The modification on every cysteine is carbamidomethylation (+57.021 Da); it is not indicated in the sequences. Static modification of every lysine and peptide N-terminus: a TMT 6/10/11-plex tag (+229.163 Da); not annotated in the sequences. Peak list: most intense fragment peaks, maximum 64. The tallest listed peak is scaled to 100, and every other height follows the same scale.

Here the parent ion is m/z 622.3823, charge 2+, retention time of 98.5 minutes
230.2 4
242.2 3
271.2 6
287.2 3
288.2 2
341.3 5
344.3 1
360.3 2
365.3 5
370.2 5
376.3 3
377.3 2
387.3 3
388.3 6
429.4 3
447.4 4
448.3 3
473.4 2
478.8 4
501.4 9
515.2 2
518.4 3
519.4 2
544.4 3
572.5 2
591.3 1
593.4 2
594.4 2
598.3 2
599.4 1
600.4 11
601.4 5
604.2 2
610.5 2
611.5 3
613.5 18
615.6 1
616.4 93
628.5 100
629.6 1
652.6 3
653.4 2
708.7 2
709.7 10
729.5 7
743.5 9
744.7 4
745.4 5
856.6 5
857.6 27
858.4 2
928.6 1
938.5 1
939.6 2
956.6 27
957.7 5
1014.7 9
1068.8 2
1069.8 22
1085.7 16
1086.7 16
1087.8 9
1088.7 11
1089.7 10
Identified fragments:
  628.5 y5+
  616.4 b4+
  857.6 b6+
  956.6 b7+
  1069.8 b8+
  613.5 precursor-H2O++
  743.5 y6+
  501.4 b3+
  729.5 b5+
  271.2 y2-NH3+
  388.3 b2+
  856.6 y7+
  611.5 y5-NH3+
  387.3 y3+
  287.2 b1+
  360.3 a2+
  629.6 y5+ 13C
Possible peptides: {"GTLDLQVIR": "99%"}
Chemical formula: C52[13C]4H99N14[15N]O16 | Mass error: +0.1 ppm | Matched intensity: 64% | Bond coverage: 8 of 8 | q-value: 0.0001 | Source protein: Spindlin interactor and repressor of chromatin-binding protein (SPINDOC, Q9BUA3) | Order not fixed by the main ion series: none

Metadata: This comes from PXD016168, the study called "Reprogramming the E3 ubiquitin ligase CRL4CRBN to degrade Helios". organism=Homo sapiens. Urea lysis, reduction/alkylation, methanol/chloroform precipitation, LysC/trypsin digestion, TMT 11-plex labelling, high-pH reversed-phase fractionation into 24 pooled fractions; nanoLC 190 min gradient on Orbitrap Fusion Lumos. Conditions of this sample: run type: fraction series; strain: Jurkat; material: cells; health: T-cell acute lymphoblastic leukemia cell line; time: 4 hours; tmt channels: vehicle (DMSO) x3, ALV1 1 µM, ALV2 1 µM; fraction: 17. Protease for the digest: trypsin. Run on Orbitrap Fusion Lumos, fragmented with CID. The fragment scans are low resolution (about ±0.5 m/z).